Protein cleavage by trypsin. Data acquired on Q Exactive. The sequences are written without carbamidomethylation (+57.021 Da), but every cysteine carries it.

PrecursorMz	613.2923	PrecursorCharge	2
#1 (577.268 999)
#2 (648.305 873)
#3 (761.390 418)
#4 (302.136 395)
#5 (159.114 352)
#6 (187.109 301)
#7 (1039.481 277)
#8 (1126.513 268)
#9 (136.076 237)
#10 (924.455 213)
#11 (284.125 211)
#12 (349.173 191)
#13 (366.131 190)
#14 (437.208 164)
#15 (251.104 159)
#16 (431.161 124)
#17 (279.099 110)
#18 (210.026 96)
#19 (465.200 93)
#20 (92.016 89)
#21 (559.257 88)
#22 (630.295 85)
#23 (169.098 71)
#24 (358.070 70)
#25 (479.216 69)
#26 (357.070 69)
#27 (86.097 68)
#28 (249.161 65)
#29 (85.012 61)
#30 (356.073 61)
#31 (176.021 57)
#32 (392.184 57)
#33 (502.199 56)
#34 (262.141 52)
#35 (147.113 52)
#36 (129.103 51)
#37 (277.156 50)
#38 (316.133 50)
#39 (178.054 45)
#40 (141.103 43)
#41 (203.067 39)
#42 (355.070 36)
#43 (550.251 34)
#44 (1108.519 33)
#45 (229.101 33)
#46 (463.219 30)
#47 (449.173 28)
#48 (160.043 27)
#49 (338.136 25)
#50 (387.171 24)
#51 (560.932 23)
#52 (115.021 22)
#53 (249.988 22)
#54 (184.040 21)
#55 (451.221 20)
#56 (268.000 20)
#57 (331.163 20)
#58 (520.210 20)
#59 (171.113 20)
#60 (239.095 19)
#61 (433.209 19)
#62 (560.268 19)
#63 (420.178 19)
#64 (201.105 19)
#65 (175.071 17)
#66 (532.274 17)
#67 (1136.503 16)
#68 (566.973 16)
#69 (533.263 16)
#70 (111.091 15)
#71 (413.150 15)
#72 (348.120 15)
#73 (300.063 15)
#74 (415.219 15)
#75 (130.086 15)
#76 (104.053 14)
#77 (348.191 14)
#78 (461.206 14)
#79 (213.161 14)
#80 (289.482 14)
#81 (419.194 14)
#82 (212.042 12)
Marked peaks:
| m/z | ion |
|---|---|
| 147.113 | y1 +K |
| 262.141 | y2 +D |
| 349.173 | y3 +S |
| 577.268 | y5 +PM |
| 648.305 | y6 +A |
| 761.390 | y7 +I |
| 924.455 | y8 +Y |
| 1039.481 | y9 +D |
| 1126.513 | y10 +S |
| 187.109 | b2 +VS |
| 302.136 | b3 +D |
| 465.200 | b4 +Y |
| 129.103 | y1-H2O |
| 130.086 | y1-NH3 |
| 331.163 | y3-H2O |
| 559.257 | y5-H2O |
| 630.295 | y6-H2O |
| 169.098 | b2-H2O |
| 284.125 | b3-H2O |
| 159.114 | a2 |
| 437.208 | a4 |
| 175.071 | internal-SD-CO |
| 201.105 | internal-PM-CO |
| 203.067 | internal-SD |
| 229.101 | internal-PM |
| 249.161 | internal-YI-CO |
| 251.104 | internal-DY-CO |
| 277.156 | internal-YI |
| 279.099 | internal-DY |
| 316.133 | internal-PMS |
| 348.120 | internal-SDY-H2O |
| 348.191 | internal-YIA |
| 366.131 | internal-SDY |
| 387.171 | internal-APMS |
| 392.184 | internal-DYI |
| 431.161 | internal-PMSD |
| 463.219 | internal-DYIA |
| 479.216 | internal-SDYI |
| 86.097 | immonium L/I |
| 104.053 | immonium M |
| 136.076 | immonium Y |
Best match: VSDYIAPMSDK
ID confidence: very high
Modifications: none; Chemical formula: C53H84N12O19S; Precursor error: +0.3 ppm; Share of listed intensity explained: 84%; Bond coverage: 9 of 10; Order not fixed by the main ion series: P7-M8